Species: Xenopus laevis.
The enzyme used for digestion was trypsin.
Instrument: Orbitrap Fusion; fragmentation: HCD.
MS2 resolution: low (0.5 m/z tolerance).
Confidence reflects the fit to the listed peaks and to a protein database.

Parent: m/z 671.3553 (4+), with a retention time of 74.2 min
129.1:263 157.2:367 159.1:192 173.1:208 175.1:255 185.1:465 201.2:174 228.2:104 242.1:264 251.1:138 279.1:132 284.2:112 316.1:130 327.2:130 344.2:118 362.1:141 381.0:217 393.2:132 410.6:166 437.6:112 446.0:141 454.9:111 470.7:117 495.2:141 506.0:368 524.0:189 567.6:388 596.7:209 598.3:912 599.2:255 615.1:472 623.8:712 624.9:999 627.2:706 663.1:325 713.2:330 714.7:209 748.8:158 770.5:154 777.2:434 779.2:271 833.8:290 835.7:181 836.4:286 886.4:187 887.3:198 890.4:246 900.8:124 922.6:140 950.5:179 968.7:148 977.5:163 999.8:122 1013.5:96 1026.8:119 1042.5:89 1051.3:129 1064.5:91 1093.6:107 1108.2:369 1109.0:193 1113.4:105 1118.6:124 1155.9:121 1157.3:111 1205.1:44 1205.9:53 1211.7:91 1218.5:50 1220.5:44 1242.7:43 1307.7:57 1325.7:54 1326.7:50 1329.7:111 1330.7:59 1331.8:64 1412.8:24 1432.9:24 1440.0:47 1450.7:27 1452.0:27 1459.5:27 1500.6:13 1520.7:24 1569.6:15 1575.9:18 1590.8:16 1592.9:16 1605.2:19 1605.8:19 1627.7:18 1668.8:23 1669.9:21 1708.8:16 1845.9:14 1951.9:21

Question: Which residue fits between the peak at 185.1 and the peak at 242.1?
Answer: A difference of 57.0 is observed; it matches glycine (G), residue mass 57.0.

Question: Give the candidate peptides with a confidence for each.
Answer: LAGIINFQRPKDPNDLLNDWSQK
Estimated probability: 99%

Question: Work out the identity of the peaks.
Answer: 362.1 y3, 663.1 y5, 777.2 y6, 890.4 y7, 1118.6 y9, 1329.7 y11, 835.7 y14 2+, 977.5 y16 2+, 1051.3 y17 2+, 1108.2 y18 2+, 185.1 b2, 242.1 b3, 1013.5 b9, 1450.7 b13, 598.3 b16 3+, 129.1 y1-H2O, 344.2 y3-H2O, 1093.6 b10-NH3, 1220.5 b11-H2O, 1432.9 b13-H2O, 157.2 a2, 327.2 a4, 446.0 y7 2+ or b12-H2O 3+, 159.1 immonium W, 1330.7 y11 isotope